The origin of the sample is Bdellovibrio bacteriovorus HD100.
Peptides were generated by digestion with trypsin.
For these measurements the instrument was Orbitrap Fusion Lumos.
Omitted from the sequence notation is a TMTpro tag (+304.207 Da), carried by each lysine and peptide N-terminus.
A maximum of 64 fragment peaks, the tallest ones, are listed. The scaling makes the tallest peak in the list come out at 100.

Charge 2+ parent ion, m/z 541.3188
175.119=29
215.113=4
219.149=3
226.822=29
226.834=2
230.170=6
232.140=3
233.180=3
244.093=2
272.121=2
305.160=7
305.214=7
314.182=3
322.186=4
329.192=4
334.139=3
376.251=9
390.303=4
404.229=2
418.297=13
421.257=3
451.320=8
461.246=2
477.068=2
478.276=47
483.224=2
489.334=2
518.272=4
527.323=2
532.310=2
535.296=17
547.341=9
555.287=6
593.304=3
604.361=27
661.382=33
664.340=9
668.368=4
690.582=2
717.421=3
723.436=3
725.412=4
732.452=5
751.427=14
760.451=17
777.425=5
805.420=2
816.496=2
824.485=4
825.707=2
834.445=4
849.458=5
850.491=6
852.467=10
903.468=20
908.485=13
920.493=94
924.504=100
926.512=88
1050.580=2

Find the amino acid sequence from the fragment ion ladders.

In neutral form, the 2+ precursor at m/z 541.3188 has a mass of 1080.623 Da.

The y ions, taken from the C-terminus, build up from water plus a proton (19.018):
y1 175.119: +156.101 = R
y2 232.140: +57.021 = G
y4 478.276: +246.136 = maybe F + V; order not shown
y5 593.304: +115.028 = D
y6 664.340: +71.036 = A
Difference between MH+ and the last y ion: 417.29 = L/I with the terminal +304.21

Reading the b ions from the N-terminus, with a proton (1.007) as the start:
b1 418.297: +417.290 = L/I with the terminal +304.21
b2 489.334: +71.037 = A
b3 604.361: +115.027 = D
b4 751.427: +147.066 = F
b5 850.491: +99.064 = V
Whole peptide (MH+, less water) minus the last b ion: 213.13 = maybe G + R, or N + V; order not shown

So the match is LADFVGR, and its mass works out to 1080.625 Da. The ladders do not distinguish L from I.

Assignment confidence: 0.99
Fragment annotation: y1 = 175.119, y2-17 = 215.113, y2 = 232.140, tag ion = 305.214, y3-17 = 314.182, ADF internal = 334.139, a1 = 390.303, b1 = 418.297, y4-17 = 461.246, y4 = 478.276, b2 = 489.334, precursor-18^2+ = 532.310, y5 = 593.304, b3 = 604.361, y6 = 664.340, a4 = 723.436, b4 = 751.427, b5 = 850.491